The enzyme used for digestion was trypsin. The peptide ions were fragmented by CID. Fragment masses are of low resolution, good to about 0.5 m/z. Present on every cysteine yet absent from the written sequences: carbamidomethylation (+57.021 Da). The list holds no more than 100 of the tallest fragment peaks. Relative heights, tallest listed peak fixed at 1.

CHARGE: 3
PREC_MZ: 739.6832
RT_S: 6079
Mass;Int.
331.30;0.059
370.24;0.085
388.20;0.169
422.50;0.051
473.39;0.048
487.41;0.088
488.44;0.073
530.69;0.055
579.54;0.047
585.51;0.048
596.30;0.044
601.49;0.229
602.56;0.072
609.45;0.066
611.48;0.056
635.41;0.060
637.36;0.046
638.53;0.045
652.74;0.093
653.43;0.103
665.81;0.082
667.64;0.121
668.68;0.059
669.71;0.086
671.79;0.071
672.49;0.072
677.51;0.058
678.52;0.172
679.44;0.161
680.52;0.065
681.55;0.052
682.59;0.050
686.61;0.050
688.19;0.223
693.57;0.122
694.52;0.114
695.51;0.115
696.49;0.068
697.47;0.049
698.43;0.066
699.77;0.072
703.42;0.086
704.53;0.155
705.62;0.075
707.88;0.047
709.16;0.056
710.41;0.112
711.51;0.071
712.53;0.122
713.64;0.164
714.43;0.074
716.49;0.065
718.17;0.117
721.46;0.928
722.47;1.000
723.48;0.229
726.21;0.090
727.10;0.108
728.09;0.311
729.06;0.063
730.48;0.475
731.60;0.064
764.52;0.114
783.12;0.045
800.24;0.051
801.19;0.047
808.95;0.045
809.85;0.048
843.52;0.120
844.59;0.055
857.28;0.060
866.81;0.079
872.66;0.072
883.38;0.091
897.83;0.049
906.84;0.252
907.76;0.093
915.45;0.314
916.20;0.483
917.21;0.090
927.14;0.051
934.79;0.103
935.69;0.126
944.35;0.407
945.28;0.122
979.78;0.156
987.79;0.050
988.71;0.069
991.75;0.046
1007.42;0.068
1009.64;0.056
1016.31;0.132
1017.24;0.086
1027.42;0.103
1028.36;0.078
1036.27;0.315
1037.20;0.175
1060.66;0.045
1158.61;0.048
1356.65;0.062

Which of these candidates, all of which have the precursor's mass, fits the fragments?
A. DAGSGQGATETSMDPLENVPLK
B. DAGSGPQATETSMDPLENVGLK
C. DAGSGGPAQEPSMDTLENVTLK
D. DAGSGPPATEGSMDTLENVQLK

Choice D, DAGSGPPATEGSMDTLENVQLK. Matched ions (b and y): 8 for A, 11 for B, 8 for C and 20 for D.

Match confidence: very high
Matched peaks:
487.41	y4
601.49	y5 +N
730.48	y6 +E
843.52	y7 +L
783.12	y14^2
1016.31	y20^2
331.30	b4
653.43	b8
883.38	b10 +TE
1027.42	b12 +GS
1158.61	b13 +M
637.36	b14^2 +D
688.19	b15^2 +T
979.78	b20^2
1036.27	b21^2 +L
712.53	y6-18
635.41	b8-18
370.24	b5-18 or y3-18
388.20	b5 or y3
915.45	y17^2 or b19^2
944.35	y18^2 or y8
602.56	y5 iso1
731.60	y6 iso1
844.59	y7 iso1
1028.36	b12 iso1